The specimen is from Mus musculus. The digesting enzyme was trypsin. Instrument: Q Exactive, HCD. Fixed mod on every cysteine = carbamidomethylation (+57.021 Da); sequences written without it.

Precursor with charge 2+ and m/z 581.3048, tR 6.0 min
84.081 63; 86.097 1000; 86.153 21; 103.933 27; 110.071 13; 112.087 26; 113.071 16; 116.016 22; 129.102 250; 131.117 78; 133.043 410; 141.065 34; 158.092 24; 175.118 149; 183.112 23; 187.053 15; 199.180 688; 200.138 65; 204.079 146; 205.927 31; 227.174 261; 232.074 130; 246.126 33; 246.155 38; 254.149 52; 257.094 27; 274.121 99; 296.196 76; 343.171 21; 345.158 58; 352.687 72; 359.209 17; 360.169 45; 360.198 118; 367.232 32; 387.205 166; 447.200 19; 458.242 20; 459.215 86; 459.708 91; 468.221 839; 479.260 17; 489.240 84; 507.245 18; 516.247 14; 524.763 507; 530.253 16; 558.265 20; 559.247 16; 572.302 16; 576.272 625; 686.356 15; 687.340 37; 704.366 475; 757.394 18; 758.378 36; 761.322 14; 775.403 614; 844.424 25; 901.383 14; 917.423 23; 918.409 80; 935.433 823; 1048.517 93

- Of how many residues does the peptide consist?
  Length: 10 residues.

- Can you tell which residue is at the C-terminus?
  R (arginine).

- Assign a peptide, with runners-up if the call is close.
  ILCAKSENAR
Confidence: 0.99
Alternatives: none

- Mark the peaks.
  175.118 = y1 +R | 246.155 = y2 +A | 360.198 = y3 +N | 489.240 = y4 +E | 576.272 = y5 +S | 704.366 = y6 +K | 352.687 = y6^2+ | 775.403 = y7 +A | 935.433 = y8 +C | 468.221 = y8^2+ | 1048.517 = y9 +L | 524.763 = y9^2+ | 227.174 = b2 +IL | 387.205 = b3 +C | 458.242 = b4 +A | 158.092 = y1-17 | 343.171 = y3-17 | 558.265 = y5-18 | 559.247 = y5-17 | 686.356 = y6-18 | 687.340 = y6-17 | 757.394 = y7-18 | 758.378 = y7-17 | 917.423 = y8-18 | 918.409 = y8-17 | 459.215 = y8-18^2+ | 459.708 = y8-17^2+ | 516.247 = y9-17^2+ | 199.180 = a2 | 359.209 = a3 | 572.302 = p-18^2+ | 200.138 = internal-AK | 204.079 = internal-CA-28 | 232.074 = internal-CA | 246.126 = internal-LC-28 | 274.121 = internal-LC | 345.158 = internal-LCA | 360.169 = internal-CAK | 447.200 = internal-CAKS | 84.081 = Imm-K-17 | 86.097 = Imm-L/I | 112.087 = Imm-R-17 | 133.043 = Imm-C(cam)

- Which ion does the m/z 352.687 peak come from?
  m/z 352.687 represents y6^2+, namely the last 6 residues (KSENAR), charge 2+.